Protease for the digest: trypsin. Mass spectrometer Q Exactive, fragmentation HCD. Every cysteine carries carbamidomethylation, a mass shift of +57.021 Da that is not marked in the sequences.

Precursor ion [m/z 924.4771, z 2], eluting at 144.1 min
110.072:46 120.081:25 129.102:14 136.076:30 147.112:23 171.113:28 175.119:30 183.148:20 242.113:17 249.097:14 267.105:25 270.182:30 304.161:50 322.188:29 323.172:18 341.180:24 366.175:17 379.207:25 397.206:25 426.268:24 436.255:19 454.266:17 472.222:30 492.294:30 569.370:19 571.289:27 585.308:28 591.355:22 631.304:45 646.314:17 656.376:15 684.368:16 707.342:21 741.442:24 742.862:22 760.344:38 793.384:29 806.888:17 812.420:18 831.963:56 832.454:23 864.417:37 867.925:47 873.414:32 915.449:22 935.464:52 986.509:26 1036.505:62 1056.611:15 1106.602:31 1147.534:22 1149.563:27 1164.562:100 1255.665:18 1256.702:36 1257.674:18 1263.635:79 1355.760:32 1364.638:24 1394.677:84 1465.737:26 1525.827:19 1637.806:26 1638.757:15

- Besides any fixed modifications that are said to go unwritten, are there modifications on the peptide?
  The answer is no.

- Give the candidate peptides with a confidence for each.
  LPGSVMVQTAAFVQDER
ID confidence: 0.90

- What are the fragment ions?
  120.081,immonium F
175.119,y1+
183.148,a2+
242.113,internal PGS
304.161,y2+
341.180,internal PGSV
426.268,a5+
436.255,b5-H2O+
454.266,b5+
472.222,internal PGSVM
571.289,internal PGSVMV
585.308,b6+
646.314,y5+
656.376,a7+
684.368,b7+
793.384,y6+
864.417,y7+
867.925,y16++
935.464,y8+
1036.505,y9+
1147.534,y10-NH3+
1164.562,y10+
1263.635,y11+
1394.677,y12+
1637.806,y15+

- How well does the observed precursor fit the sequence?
  Expected m/z 924.4696; deviation +8.1 ppm.

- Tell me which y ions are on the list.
  y1, y2, y5, y6, y7, y8, y9, y10, y11, y12, y15 and y16.